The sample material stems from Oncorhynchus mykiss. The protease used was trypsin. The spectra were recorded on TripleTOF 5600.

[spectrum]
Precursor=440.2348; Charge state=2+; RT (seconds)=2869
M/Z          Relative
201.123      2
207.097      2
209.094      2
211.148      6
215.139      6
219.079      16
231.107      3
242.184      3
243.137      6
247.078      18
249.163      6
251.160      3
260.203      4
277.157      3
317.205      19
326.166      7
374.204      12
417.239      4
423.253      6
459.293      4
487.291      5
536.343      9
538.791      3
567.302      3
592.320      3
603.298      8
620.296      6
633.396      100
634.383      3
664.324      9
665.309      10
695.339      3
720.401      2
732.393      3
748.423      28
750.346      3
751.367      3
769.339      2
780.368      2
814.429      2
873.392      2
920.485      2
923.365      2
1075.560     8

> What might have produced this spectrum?
1. MDPLYLK (0.90)

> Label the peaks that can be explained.
y5 633.396, y6 748.423, y5^2 317.205, b2 247.078, a2 219.079, internal PLY 374.204, y4 536.343, y3 423.253, internal PLYL 487.291, internal LY 277.157, y2-H2O 242.184

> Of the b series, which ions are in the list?
b2.